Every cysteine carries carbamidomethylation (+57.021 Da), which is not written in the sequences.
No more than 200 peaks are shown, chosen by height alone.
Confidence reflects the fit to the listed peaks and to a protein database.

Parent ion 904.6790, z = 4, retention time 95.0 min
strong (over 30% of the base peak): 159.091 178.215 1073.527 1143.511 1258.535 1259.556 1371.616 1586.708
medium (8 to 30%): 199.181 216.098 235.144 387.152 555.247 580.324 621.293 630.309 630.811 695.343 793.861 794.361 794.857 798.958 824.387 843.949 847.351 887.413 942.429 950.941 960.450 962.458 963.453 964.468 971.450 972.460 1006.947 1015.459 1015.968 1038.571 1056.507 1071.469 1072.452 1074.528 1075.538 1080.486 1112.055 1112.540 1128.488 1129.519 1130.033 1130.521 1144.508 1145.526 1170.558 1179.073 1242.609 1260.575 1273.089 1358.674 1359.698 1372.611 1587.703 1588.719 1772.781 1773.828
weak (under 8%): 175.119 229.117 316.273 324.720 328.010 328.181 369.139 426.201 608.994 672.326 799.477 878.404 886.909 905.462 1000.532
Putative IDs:
1) LITETNCQLWVVEEQSVSQIDGDFEDYK[GG]R (confident)
Formula: C156H239N41O56S
Cleavages seen: 17 of 28
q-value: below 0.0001
Protein: ATP-binding cassette sub-family F member 1 (ABCF1, Q8NE71)
Residues whose order the peaks leave open: T3-Q8, V12-E13, S16-V17, S18-Q19, G22-D23, Y27-K28
Ions assigned:
| m/z | ion |
|---|---|
| 1258.535 | y9 |
| 1073.527 | b9 |
| 1586.708 | y12 |
| 1143.511 | y8 |
| 159.091 | immonium W |
| 1371.616 | y10 |
| 1587.703 | y12 iso1 |
| 1372.611 | y10 iso1 |
| 971.450 | y6 |
| 1074.528 | b9 iso1 |
| 1144.508 | y8 iso1 |
| 1130.521 | y27(3+) |
| 793.861 | y12(2+) |
| 1056.507 | b9-NH3 |
| 960.450 | b8 |
| 199.181 | a2 |
| 942.429 | b8-H2O |
| 824.387 | y5 |
| 1588.719 | y12 iso2 |
| 794.361 | y12(2+) iso1 |
| 580.324 | y3 |
| 695.343 | y4 |
| 1358.674 | b11 |
| 1015.459 | y16(2+) |
| 1075.538 | b9 iso2 |
| 216.098 | int TN |
| 1179.073 | y19(2+) |
| 1015.968 | y16(2+) iso1 |
| 794.857 | y12(2+) iso2 |
| 1006.947 | y16-NH3(2+) |
| 1129.519 | y18(2+) |
| 972.460 | y6 iso1 |
| 1071.469 | y17-NH3(2+) |
| 950.941 | y15(2+) |
| 1772.781 | y14 |
| 387.152 | int EEQ |
| 1170.558 | y19-NH3(2+) |
| 229.117 | int VE |
| 886.909 | y14(2+) |
| 878.404 | y14-NH3(2+) |
| 369.139 | int EEQ-H2O |
| 175.119 | y1 |

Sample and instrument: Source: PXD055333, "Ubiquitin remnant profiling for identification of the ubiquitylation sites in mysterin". The biological material was derived from Homo sapiens. Sample conditions: strain: HEK293T; material: cells; genotype: mysterin wild type overexpression; extract: K-ε-GG ubiquitin remnant peptide enrichment. Proteolysis was carried out with trypsin. Spectra from Orbitrap Fusion Lumos, fragmentation method HCD.